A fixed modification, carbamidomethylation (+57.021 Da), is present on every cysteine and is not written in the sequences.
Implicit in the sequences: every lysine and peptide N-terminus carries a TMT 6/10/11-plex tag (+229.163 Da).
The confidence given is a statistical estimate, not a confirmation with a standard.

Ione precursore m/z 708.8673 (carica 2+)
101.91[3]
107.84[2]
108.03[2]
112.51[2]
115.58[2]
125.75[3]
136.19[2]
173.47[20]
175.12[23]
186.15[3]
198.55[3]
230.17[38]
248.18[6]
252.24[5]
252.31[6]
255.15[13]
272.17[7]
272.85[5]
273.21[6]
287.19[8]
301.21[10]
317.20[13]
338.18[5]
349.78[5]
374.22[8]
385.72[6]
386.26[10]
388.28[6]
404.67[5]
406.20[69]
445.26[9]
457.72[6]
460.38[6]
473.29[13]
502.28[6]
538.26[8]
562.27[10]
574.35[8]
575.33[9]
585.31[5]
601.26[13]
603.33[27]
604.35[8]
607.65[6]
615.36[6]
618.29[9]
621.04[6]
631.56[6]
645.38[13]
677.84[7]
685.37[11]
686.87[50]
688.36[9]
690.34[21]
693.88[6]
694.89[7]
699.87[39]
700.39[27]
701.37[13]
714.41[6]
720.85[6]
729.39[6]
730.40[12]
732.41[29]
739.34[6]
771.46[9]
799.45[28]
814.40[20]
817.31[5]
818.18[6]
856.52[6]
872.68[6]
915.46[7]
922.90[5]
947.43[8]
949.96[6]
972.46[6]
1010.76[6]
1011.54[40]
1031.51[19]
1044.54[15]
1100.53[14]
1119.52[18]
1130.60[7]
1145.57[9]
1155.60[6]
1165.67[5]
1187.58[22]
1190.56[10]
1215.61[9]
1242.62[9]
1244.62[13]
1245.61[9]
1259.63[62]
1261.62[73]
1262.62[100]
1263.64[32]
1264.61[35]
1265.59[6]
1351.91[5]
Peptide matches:
* SGAGTPVPDSGSR - 99%
PTMs: only the fixed ones
Formula: C55[13C]4H98N17[15N]O22
Calculated mass: 1415.7208 Da
Precursor mass error: -0.5 ppm
Intensity explained: 31%
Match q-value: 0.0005
From protein: Uncharacterized protein (CHLRE_06g289000v5, A0A2K3DQ51)
Taxon: Chlamydomonas reinhardtii
Neutral mass: 1415.720 Da
Order not shown by the fragments: P8-D9, S10-G11
Fragment assignments: y1 175.12 | y4 406.20 | y6 618.29 | y8 814.40 | y9 915.46 | y10 972.46 | y12 1100.53 | b1 317.20 | b2 374.22 | b3 445.26 | b4 502.28 | b5 603.33 | b6 700.39 | b7 799.45 | b9 1011.54 | b11 1155.60 | b12 1242.62 | y6-NH3 601.26 | a7 771.46 | prec-H2O++ 699.87 | cleaved tag 230.17

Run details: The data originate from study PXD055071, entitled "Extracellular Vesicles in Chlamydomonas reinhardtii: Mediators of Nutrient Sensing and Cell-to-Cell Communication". The biological material was derived from Chlamydomonas reinhardtii. Digestion: trypsin. Acquisition: HCD on Orbitrap Fusion.